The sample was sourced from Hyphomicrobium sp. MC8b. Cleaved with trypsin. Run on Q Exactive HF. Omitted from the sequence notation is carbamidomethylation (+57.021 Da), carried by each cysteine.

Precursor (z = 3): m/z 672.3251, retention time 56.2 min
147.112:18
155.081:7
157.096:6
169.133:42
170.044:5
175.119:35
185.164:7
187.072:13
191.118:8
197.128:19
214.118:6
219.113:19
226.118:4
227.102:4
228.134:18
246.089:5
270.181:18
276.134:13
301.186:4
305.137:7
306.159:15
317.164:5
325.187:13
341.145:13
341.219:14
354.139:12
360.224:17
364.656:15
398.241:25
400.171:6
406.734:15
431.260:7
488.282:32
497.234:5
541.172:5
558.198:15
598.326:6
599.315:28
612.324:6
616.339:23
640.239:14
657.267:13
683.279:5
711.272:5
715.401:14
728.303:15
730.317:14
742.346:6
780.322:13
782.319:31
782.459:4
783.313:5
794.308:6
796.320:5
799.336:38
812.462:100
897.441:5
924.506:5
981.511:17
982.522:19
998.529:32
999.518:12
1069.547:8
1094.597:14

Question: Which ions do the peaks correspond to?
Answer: y1 = 147.112 | y4 = 360.224 | y5 = 431.260 | y6 = 488.282 | y7 = 616.339 | y8 = 715.401 | y9 = 812.462 | y9++ = 406.734 | y11 = 998.529 | b5 = 558.198 | b6 = 657.267 | b7 = 728.303 | b8 = 799.336 | y7-NH3 = 599.315 | b5-NH3 = 541.172 | b6-NH3 = 640.239 | b7-NH3 = 711.272 | b8-NH3 = 782.319 | internal GP = 155.081 | internal GV = 157.096 | internal PV-CO = 169.133 | internal GE = 187.072 | internal AF-CO = 191.118 | internal PV = 197.128 | internal NV = 214.118 | internal AF = 219.113 | internal PE = 227.102 | internal VQ = 228.134 | internal FAG = 276.134 | internal PVQ = 325.187 | internal PEN = 341.145

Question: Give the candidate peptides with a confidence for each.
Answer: CGPENVAAFAGEPVQGAGGVK (99%)